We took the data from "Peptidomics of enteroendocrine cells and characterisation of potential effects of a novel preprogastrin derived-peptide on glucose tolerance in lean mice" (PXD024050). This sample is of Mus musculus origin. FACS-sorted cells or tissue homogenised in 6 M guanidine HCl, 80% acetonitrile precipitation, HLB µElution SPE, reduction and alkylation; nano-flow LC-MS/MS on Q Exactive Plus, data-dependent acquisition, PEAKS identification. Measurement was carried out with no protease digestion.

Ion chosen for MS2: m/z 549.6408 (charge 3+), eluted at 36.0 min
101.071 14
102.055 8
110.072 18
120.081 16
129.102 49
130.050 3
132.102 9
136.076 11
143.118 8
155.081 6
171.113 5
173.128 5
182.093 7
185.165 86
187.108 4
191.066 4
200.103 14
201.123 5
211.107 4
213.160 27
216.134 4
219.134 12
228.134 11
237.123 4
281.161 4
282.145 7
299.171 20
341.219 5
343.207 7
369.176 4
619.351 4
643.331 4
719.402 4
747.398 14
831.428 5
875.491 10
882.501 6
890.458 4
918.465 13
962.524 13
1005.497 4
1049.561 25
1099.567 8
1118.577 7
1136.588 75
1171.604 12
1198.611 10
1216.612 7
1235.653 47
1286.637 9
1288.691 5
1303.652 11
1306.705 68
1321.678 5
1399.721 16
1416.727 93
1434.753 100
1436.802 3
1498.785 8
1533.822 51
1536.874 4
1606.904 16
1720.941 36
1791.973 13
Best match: IVQAVSSSKERSGVSL (prob. 0.99)
Mods: none | Error: +0.4 ppm | Protein: Histone H1.1 (H1-1, P43275) | Position in protein: 46-61 | Taxon: Mus musculus | Precursor neutral mass: 1645.901 Da
Matched peaks: 132.102 y1+ | 219.134 y2+ | 747.398 y7+ | 875.491 y8+ | 962.524 y9+ | 1049.561 y10+ | 1136.588 y11+ | 1235.653 y12+ | 1306.705 y13+ | 1434.753 y14+ | 1533.822 y15+ | 213.160 b2+ | 341.219 b3+ | 201.123 y2-H2O+ | 1118.577 y11-H2O+ | 1288.691 y13-H2O+ | 882.501 b9-H2O+ | 1498.785 b15-NH3+ | 185.165 a2+ | 143.118 AV-CO internal | 171.113 AV internal | 187.108 VS internal | 200.103 QA internal | 216.134 SK internal | 228.134 VQ internal | 299.171 VQA internal | 101.071 immonium Q | 102.055 immonium E